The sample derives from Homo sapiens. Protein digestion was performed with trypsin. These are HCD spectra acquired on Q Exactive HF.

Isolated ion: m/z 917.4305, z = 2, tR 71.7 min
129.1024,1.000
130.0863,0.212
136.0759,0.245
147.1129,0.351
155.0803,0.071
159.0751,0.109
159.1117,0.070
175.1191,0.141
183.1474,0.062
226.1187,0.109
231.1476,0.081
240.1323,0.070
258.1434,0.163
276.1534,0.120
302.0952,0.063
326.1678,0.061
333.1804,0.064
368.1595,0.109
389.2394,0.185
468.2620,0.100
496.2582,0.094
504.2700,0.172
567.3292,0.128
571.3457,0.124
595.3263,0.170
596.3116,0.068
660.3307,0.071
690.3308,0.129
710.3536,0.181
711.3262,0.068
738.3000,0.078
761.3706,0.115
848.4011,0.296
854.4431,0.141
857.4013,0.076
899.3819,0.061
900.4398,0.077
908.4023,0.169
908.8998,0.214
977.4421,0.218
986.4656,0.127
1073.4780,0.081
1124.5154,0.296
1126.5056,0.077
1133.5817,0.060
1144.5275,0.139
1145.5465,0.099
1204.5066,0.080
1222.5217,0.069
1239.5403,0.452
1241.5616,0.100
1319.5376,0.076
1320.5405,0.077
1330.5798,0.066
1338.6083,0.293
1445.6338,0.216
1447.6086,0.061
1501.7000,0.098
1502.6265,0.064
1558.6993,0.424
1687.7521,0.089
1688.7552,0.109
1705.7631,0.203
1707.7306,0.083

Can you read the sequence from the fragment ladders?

The neutral mass is 1832.846 Da for the 2+ precursor at m/z 917.4305.

The y-ion series, read from the C-terminus, with a start of 19.018 (water plus a proton):
y1 147.1129: +128.0951 = K
y2 276.1534: +129.0405 = E
y3 389.2394: +113.0860 = L/I
y4 504.2700: +115.0306 = D
y5 690.3308: +186.0608 = E(+57.02)
y6 761.3706: +71.0398 = A
y7 848.4011: +87.0305 = S
y8 977.4421: +129.0410 = E
y9 1124.5154: +147.0733 = F
y10 1239.5403: +115.0249 = D
y11 1338.6083: +99.0680 = V
y ion 1705.7631: +367.1548 = a stretch that the mass alone does not identify
Subtract the last y ion from the whole peptide (MH+): 128.09 = K

b series read N-terminus first; origin at a proton (1.007):
b ion 496.2582: +495.2509 = a stretch that the mass alone does not identify
b ion 595.3263: +99.0681 = V
b ion 710.3536: +115.0273 = D
b ion 986.4656: +276.1120 = a gap that could be E + F
b ion 1144.5275: +158.0619 = a gap that could be A + S, or G + T
b ion 1330.5798: +186.0523 = E(+57.02)
b ion 1558.6993: +228.1195 = a gap that could be D + L/I, or E + V
b ion 1687.7521: +129.0528 = E
Going from the last b ion to the whole peptide (MH+ minus water): 128.09 = K

These singly charged ions give only part of the sequence: K[gap 367.1548]VDFESAE[+57.0215]DLEK. L stands for leucine or isoleucine, which have the same mass.

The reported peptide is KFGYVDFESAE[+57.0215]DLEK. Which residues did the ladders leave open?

- FGY: calculated 367.153, observed 367.1548
Total: 1832.847 Da calculated, 1832.846 Da from the precursor.

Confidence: very likely, 90%
Peak assignments:
| m/z | ion |
|---|---|
| 147.1129 | y1 |
| 276.1534 | y2 |
| 389.2394 | y3 |
| 504.2700 | y4 |
| 690.3308 | y5 |
| 761.3706 | y6 |
| 848.4011 | y7 |
| 977.4421 | y8 |
| 1124.5154 | y9 |
| 1239.5403 | y10 |
| 1338.6083 | y11 |
| 1705.7631 | y14 |
| 496.2582 | b4 |
| 595.3263 | b5 |
| 710.3536 | b6 |
| 986.4656 | b8 |
| 1144.5275 | b10 |
| 1330.5798 | b11 |
| 1445.6338 | b12 |
| 1558.6993 | b13 |
| 1687.7521 | b14 |
| 129.1024 | y1-18 |
| 130.0863 | y1-17 |
| 258.1434 | y2-18 |
| 1222.5217 | y10-17 |
| 1688.7552 | y14-17 |
| 468.2620 | a4 |
| 567.3292 | a5 |
| 159.0751 | SA internal |
| 368.1595 | FGY internal |
| 136.0759 | Y immonium |